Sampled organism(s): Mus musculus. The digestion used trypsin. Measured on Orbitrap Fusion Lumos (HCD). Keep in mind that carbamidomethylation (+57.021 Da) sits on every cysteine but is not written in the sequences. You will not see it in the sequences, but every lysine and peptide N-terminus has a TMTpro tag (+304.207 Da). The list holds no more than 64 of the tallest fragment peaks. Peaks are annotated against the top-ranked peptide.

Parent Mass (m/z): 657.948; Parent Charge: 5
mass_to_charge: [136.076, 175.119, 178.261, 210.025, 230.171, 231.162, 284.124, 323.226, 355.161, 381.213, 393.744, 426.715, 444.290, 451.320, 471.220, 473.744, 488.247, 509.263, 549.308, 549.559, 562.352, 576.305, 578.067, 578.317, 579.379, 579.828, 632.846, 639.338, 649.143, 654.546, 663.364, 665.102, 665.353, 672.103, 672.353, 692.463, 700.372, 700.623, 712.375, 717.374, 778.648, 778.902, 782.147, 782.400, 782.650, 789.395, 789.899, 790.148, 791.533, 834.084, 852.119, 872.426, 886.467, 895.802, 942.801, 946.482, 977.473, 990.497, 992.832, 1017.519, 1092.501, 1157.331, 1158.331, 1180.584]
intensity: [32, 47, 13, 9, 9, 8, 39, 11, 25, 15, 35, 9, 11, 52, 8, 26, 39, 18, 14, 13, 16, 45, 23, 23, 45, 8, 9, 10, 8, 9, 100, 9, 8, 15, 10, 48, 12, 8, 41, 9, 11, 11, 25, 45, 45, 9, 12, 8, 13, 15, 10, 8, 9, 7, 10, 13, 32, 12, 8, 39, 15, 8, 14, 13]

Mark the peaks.
- Y immonium, 136.076
- y1+, 175.119
- b1++, 231.162
- b4++, 393.744
- y4-NH3+, 471.220
- y4+, 488.247
- b7++, 576.305
- b8++, 632.846
- p-NH3^5, 654.546
- y16+++, 712.375
- y7+, 789.395
- y19+++, 834.084
- b17+++, 852.119
- y20+++, 872.426
- b18+++, 895.802
- y9+, 977.473
- y10+, 1092.501

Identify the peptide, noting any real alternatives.
RPIDSYDLPKREDDTSGMLPTDR [0.99]

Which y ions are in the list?
y1, y4, y7, y9, y10, y16, y19 and y20.

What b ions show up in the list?
b1, b4, b7, b8, b17 and b18.

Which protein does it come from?
LIM domain only 7 (Lmo7, A0AAQ4VMW3), residues 1433 to 1455.

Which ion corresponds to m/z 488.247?
The ion at m/z 488.247 is y4+, corresponding to the last 4 residues (PTDR), charge 1+.